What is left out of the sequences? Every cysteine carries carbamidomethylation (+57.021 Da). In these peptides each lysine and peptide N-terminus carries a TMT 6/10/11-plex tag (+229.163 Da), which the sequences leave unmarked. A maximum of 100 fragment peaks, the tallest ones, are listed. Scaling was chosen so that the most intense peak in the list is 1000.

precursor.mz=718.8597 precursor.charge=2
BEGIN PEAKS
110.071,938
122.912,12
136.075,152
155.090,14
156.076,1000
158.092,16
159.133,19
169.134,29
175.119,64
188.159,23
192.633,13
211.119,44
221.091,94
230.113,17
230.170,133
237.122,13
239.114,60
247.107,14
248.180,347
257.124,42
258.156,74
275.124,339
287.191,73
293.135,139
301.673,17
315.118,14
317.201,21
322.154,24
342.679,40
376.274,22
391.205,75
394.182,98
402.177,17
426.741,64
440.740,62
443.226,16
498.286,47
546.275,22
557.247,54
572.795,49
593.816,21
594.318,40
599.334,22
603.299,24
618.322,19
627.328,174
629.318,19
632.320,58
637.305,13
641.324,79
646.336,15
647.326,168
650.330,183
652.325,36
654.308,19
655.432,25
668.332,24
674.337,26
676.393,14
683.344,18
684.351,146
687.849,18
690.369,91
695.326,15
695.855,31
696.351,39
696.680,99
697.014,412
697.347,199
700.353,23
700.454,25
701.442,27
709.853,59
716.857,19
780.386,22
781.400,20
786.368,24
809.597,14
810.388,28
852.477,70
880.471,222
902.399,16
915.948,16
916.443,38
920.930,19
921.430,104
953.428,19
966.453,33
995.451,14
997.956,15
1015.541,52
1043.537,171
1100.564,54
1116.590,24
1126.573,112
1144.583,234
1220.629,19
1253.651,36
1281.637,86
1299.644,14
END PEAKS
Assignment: GPNEGPVYTHH [99%]
Modifications: only the fixed ones
Calculated mass: 1435.7047 Da
Precursor mass error: +0.1 ppm
Share of listed intensity explained: 59%
Backbone bonds with an ion: 9 of 10
From protein: Neelaredoxin (DQK91_14115, A0A6P1ZET7)
Location: 85-95
Organism: Oceanidesulfovibrio marinus
Annotated peaks: {"110.071": "H immonium", "136.075": "Y immonium", "156.076": "y1", "211.119": "int. TH-CO", "230.170": "cleaved tag", "239.114": "int. TH", "275.124": "y2-H2O", "287.191": "b1", "293.135": "y2", "394.182": "y3", "402.177": "int. YTH", "498.286": "b3", "557.247": "y4", "599.334": "a4", "627.328": "b4", "632.320": "b10-H2O^2", "641.324": "b10^2", "684.351": "b5", "709.853": "precursor-H2O^2", "781.400": "b6", "810.388": "y7", "852.477": "a7", "880.471": "b7", "1015.541": "a8", "1043.537": "b8", "1116.590": "a9", "1126.573": "b9-H2O", "1144.583": "b9", "1253.651": "a10", "1281.637": "b10"}

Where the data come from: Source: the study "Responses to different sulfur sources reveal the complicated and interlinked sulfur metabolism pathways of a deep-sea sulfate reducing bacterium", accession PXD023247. The material is from Oceanidesulfovibrio marinus. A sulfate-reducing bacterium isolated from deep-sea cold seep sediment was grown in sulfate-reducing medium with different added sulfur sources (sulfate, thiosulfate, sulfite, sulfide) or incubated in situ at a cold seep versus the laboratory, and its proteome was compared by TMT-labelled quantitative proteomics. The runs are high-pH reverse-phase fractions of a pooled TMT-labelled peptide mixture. Sample details: run type: fraction series; strain: CS1; material: cells. Protease for the digest: trypsin. Setup: Q Exactive Plus, HCD.